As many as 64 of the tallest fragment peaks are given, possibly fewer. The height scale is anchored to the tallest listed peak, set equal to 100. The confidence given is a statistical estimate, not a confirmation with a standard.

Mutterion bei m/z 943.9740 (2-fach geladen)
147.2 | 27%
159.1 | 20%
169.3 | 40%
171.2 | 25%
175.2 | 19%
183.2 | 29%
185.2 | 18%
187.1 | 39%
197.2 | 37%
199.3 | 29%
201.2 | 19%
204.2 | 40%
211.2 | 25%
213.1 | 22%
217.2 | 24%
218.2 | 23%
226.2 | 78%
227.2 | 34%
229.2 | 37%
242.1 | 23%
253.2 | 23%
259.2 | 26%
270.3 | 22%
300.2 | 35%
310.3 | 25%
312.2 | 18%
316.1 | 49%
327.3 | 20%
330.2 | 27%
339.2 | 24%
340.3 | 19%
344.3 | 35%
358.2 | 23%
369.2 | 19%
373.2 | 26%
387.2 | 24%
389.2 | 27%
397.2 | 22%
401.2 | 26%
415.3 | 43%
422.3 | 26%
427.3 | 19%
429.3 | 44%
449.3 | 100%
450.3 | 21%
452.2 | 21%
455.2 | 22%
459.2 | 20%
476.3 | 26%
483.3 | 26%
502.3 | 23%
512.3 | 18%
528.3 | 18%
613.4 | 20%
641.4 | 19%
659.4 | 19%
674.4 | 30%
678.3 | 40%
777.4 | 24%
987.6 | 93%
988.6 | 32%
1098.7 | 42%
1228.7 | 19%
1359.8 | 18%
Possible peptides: {"IGEEVMIQPIVSDEEAK": 0.99}
Formula: C81H135N19O30S
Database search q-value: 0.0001
Precursor neutral mass: 1885.933 Da
Order not fixed by the main ion series: I1-G2, I7-Q8, P9-I10, S12-D13
Ion assignments:
* 987.6 = y9
* 429.3 = b4
* 678.3 = y6
* 300.2 = b3
* 988.6 = y9 isotope
* 147.2 = y1
* 330.2 = y3-NH3
* 401.2 = a4
* 476.3 = y4
* 171.2 = b2
* 777.4 = y7
* 218.2 = y2
* 459.2 = y4-NH3
* 201.2 = y2-NH3
* 1228.7 = y11
* 641.4 = b6-H2O
* 659.4 = b6
* 1359.8 = y12
* 528.3 = b5

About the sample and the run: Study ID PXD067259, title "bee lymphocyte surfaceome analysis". Material from Apis mellifera was analysed. Recorded for this sample: material: hemocytes; extract: cell-surface tryptic shaving peptides. Proteins were cut into peptides with trypsin. Measured on Orbitrap Exploris 240 (HCD). Fragment m/z values are accurate only to about 0.5.